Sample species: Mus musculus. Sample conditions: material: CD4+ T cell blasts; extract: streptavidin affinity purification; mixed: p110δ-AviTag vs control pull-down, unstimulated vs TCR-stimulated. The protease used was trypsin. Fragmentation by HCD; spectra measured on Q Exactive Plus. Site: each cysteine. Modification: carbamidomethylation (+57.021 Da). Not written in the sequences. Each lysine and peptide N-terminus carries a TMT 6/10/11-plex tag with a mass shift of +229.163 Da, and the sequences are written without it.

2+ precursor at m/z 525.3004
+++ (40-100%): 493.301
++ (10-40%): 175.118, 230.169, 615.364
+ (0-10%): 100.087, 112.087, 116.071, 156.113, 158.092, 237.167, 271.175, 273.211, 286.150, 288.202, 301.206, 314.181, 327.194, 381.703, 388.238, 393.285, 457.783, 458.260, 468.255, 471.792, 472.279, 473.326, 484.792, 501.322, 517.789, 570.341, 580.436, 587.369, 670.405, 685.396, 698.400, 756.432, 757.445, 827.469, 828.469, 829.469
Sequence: ASINM(+15.99)LR [0.99]
PTMs: oxidation on M5
Elemental formula: C41[13C]4H81N12[15N]O13S
Calculated mass: 1048.5902 Da
Explained intensity: 73%
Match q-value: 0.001
Protein: Large ribosomal subunit protein uL30 (Rpl7, P14148)
Position in protein: 150-156
Organism: Mus musculus
Precursor neutral mass: 1048.586 Da
Marked peaks: 175.118 is y1, 288.202 is y2, 301.206 is b1, 388.238 is b2, 501.322 is b3, 615.364 is b4, 158.092 is y1-NH3, 271.175 is y2-NH3, 685.396 is y6-CH4SO, 698.400 is b5-CH4SO, 273.211 is a1, 473.326 is a3, 587.369 is a4, 493.301 is precursor-CH4SO++, 112.087 is imm. R-NH3, 230.169 is tag ion